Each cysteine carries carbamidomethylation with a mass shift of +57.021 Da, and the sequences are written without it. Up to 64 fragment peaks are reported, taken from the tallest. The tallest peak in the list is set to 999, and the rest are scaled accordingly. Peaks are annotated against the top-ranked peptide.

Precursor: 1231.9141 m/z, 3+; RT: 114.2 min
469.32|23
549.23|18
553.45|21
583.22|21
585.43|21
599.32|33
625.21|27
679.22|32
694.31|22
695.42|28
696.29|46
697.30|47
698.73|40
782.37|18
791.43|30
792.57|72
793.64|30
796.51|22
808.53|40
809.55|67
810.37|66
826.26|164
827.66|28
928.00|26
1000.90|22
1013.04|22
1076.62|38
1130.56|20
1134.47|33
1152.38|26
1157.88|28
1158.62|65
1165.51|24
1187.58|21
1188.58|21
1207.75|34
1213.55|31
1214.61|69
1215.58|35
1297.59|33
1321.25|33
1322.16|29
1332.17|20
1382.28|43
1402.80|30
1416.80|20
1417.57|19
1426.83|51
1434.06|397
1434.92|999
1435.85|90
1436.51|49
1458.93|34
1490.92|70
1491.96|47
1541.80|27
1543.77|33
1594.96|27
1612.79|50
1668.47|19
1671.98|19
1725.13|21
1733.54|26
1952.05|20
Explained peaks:
y24++: 1434.06
b7: 826.26
y25++: 1490.92
b6-NH3: 696.29
b23++: 1382.28
y20++: 1207.75
y22++: 1321.25
b20++: 1213.55
b13: 1541.80
y29++: 1733.54
b10: 1165.51
y10: 1130.56
Suggested sequence: VQDQNQIPELNVYQCGTYQM(ox)HSLQEAQDIAR as its M+1 isotope
Conf.: 0.90
Lower-ranked matches: none
Mods: oxidation on M20
Chemical formula: C155H242N46O55S2
Theoretical neutral mass: 3691.6995 Da
Explained intensity: 25%
Bonds covered: 10 of 30
Protein: S-ribosylhomocysteine lyase (luxS, Q8X902)
Organism: Escherichia coli
Order not shown by the fragments: V1-Q2, D3-Q6, P8-E9, V12-Y13, Q14-M20, S22-L23, Q24-R31

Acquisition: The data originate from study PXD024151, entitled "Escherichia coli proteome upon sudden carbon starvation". Sample: Escherichia coli. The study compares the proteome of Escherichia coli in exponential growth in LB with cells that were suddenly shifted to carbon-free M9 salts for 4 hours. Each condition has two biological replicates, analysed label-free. Recorded for this sample: material: cells. The digestion used trypsin. The peptide ions were fragmented by CID; the mass spectrometer was LTQ Orbitrap Elite. Fragment m/z values are accurate only to about 0.5.